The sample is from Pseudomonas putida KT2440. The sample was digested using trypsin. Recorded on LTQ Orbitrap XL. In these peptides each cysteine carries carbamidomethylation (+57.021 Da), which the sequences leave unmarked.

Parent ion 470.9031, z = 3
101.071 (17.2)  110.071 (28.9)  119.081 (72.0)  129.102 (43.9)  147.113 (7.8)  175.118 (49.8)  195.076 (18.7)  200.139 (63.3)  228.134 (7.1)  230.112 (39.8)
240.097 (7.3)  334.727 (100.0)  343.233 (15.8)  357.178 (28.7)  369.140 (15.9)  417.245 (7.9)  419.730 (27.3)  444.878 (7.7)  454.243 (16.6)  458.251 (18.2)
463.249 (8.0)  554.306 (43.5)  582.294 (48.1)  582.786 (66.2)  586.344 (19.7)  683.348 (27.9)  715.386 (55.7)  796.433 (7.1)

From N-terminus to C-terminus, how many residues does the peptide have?
Peptide length = 11 residues.

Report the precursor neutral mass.
It comes to 1409.687 Da, via (m/z − 1.00728) × 3.

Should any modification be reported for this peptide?
Negative.

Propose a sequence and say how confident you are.
1. TQQEQLEHLER - near certain, 99%

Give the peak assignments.
175.12 y1, 417.25 y3, 554.31 y4, 683.35 y5, 796.43 y6, 230.11 b2, 582.29 y9-H2O 2+, 582.79 y9-NH3 2+, 101.07 imm(Q), 110.07 imm(H)

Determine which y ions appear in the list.
y1, y3, y4, y5 and y6.

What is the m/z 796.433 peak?
m/z 796.433: y6, the last 6 residues (LEHLER), charge 1+.

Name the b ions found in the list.
b2.